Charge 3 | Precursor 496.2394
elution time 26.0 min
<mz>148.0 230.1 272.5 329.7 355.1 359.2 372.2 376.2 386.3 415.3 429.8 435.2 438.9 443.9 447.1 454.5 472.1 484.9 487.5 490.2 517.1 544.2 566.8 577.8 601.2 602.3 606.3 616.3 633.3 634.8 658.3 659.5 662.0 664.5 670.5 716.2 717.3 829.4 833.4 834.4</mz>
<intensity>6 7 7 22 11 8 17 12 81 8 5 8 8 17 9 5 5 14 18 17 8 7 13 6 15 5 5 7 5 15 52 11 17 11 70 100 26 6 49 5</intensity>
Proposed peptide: [+229.1629]-EGQNLDFVGGAE + a sodium ion in place of a proton (+21.982 Da) (site open)
Assignment confidence: 0.90
Peak annotations:
329.7	b(4)++
355.1	y(4)
359.2	b(1)
386.3	b(5)++
435.2	b(6)-H2O++ or b(6)-NH3++
443.9	b(6)++
490.2	precursor-H2O+++
517.1	b(7)++
544.2	b(3)
566.8	b(8)++
601.2	y(6)
602.3	y(6) isotope
658.3	b(4)
716.2	y(7)
717.3	y(7) isotope
829.4	y(8)

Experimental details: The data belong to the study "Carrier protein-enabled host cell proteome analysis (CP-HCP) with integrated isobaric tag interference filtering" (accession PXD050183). The sample was sourced from Escherichia coli. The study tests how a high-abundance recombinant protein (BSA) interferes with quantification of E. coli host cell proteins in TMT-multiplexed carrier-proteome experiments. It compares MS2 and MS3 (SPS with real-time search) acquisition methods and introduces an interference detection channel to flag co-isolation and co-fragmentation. Sample details: strain: DH5-alpha; material: cell lysate digest; medium: LB broth. For digestion, trypsin was used. Precursors were fragmented using CID; instrument: Orbitrap Fusion. MS2 resolution: low (0.5 m/z tolerance).